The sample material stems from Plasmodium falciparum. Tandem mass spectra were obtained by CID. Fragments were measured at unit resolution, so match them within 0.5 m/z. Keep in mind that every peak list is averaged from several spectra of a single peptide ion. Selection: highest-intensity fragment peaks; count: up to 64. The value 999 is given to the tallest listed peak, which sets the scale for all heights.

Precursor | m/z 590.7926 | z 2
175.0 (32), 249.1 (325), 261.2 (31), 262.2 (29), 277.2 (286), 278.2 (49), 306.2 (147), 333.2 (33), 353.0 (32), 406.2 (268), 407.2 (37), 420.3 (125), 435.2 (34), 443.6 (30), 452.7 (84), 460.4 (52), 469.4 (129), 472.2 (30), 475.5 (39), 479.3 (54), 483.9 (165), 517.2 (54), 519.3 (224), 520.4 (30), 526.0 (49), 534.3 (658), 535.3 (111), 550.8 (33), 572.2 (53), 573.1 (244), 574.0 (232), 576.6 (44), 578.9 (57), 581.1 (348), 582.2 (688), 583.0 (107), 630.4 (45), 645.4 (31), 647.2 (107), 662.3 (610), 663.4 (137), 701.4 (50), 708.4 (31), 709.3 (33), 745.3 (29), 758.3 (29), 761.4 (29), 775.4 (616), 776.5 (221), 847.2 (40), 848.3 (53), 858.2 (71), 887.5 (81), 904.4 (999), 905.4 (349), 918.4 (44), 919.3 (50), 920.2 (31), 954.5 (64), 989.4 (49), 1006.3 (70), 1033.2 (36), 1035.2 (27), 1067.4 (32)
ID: IYELQNNMR
Probability: 99%
PTMs: none | Chemical formula: C50H81N15O16S | Calculated mass: 1179.5706 Da | Order not fixed by the main ion series: I1-Y2
Peak labels:
ion	m/z
y1	175.0
y2	306.2
y3	420.3
y4	534.3
y5	662.3
y6	775.4
y7	904.4
y7(2+)	452.7
b2	277.2
b3	406.2
b4	519.3
b5	647.2
b6	761.4
y4-NH3	517.2
b5-NH3	630.4
b8-NH3	989.4
a2	249.1
precursor-H2O(2+)	582.2
b3 iso1	407.2
b4 iso1	520.4
y4 iso1	535.3
y5 iso1	663.4
y6 iso1	776.5
y7 iso1	905.4